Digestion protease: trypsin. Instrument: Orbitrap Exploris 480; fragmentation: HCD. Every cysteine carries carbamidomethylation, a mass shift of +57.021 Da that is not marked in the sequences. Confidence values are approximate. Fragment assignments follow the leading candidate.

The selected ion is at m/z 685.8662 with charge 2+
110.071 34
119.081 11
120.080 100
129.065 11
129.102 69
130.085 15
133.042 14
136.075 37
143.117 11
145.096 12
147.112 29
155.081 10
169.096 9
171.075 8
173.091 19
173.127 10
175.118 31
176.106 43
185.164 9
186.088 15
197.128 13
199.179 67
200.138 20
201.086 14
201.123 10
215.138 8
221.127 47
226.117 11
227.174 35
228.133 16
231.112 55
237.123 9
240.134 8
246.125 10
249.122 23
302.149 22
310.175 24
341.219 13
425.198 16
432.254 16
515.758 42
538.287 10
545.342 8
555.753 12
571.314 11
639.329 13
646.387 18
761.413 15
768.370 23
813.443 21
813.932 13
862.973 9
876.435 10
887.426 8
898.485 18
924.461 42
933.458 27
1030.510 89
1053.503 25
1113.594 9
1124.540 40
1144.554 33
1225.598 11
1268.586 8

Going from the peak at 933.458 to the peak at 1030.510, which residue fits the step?
Between the peaks lies a gap of 97.052, matching proline (P), for which the residue mass is 97.053.

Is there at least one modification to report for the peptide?
No, nothing to report.

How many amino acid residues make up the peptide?
It contains 13 residues.

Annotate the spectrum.
1030.510: y10 | 199.179: a2 | 515.758: y10^2 | 227.174: b2 | 1144.554: y11 | 175.118: y1 | 933.458: y9 | 646.387: y6 | 432.254: y4 | 761.413: y7 | 341.219: b3 | 876.435: y8 | 545.342: y5

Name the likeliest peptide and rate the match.
LINPGDDTLASVR, 0.99
Probable second peptide in the scan: FTAEGVETIDYK, 2+, precursor 686.84. Ions: 147.112: y1 | 249.122: b2 | 310.175: y2 | 425.198: y3 | 538.287: y4 | 639.329: y5 | 768.370: y6 | 924.461: y8 | 1053.503: y9 | 1124.540: y10